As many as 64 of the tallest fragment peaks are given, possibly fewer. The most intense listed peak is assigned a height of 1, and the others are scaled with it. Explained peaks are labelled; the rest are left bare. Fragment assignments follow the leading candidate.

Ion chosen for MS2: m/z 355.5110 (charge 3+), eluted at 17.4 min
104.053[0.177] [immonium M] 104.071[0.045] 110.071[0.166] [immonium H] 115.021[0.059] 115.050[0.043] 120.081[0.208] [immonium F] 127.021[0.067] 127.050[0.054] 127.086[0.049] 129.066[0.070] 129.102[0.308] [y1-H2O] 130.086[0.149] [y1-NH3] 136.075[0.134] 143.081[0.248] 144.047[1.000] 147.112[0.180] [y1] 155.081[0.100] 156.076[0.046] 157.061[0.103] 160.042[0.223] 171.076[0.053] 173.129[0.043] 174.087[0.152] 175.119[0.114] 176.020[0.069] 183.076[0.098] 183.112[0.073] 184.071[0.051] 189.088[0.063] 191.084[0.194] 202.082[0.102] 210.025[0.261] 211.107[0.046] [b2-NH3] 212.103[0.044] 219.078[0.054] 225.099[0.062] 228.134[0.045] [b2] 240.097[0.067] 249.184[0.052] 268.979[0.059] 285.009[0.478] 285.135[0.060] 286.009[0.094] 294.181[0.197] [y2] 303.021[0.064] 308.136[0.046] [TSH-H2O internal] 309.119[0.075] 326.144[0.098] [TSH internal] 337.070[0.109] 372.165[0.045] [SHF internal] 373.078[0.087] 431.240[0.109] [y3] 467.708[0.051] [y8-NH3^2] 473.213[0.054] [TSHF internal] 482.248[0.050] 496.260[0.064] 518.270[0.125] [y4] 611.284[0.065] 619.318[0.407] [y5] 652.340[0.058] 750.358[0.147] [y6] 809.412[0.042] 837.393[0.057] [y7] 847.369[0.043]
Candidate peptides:
1) INSMTSHFK - near certain
Modifications: none | Molecular formula: C46H73N13O14S | Theoretical neutral mass: 1063.5121 Da | Error: -0.8 ppm | Explained intensity: 34% | Cleavages seen: 7 of 8 | Protein match: Coiled-coil domain-containing protein 39 (CCDC39, Q9UFE4) | Location: 52-60 | Species: Homo sapiens | Precursor neutral mass: 1063.511 Da | Order taken from the database: I1-N2

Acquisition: The material is from Homo sapiens. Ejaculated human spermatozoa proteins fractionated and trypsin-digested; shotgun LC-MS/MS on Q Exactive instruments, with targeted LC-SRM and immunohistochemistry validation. Peptides were generated by digestion with trypsin. The fragments were produced by HCD.